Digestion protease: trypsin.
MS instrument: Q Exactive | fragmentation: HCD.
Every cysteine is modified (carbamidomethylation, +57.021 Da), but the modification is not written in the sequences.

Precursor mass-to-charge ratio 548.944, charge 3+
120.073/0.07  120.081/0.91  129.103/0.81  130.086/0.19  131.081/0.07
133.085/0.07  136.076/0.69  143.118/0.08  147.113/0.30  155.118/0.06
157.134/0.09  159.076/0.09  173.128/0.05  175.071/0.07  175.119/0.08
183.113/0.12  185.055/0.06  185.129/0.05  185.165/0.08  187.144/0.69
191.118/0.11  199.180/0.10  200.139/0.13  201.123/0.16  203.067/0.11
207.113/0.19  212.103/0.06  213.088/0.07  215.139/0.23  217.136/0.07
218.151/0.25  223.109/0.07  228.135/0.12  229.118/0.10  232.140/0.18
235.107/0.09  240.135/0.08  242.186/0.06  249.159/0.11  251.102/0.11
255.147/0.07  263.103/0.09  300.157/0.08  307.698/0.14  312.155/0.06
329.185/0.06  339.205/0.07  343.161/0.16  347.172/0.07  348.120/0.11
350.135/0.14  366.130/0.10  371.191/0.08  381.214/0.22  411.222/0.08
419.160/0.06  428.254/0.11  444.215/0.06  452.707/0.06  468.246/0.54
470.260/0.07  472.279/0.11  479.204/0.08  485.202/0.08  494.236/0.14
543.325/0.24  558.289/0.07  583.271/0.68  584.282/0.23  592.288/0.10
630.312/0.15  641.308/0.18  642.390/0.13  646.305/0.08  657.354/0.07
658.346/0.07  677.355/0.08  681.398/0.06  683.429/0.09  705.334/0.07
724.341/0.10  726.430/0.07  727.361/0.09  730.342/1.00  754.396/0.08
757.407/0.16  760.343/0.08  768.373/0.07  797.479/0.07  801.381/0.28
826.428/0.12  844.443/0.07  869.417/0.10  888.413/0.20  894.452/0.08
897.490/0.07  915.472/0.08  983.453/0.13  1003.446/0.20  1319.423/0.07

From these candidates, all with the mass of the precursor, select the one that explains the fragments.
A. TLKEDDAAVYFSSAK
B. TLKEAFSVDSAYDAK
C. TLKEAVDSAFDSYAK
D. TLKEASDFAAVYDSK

It is C, TLKEAVDSAFDSYAK. The counts of b and y ions that match are 4 for A, 4 for B, 15 for C and 3 for D.

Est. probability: 0.99
Assigned peaks: y1 (147.11), y2 (218.15), y3 (381.21), y4 (468.25), y5 (583.27), y6 (730.34), y7 (801.38), y8 (888.41), y9 (1003.45), b2 (215.14), b4 (472.28), b6 (642.39), b7 (757.41), b8 (844.44), b9 (915.47), y1-H2O (129.10), y1-NH3 (130.09), y2-H2O (200.14), y2-NH3 (201.12), b8-H2O (826.43), b13-H2O^2 (705.33), a2 (187.14), int SA-CO (131.08), int SA (159.08), int DS-CO (175.07), int DS-H2O (185.06), int DS (203.07), int YA-CO (207.11), int SY-CO (223.11), int YA (235.11), int LK (242.19), int SY (251.10), int FD (263.10), int EAV (300.16), int KEA (329.19), int DSY-H2O (348.12), int FDS (350.14), int DSY (366.13), int KEAV (428.25), imm. F (120.08), imm. Y (136.08)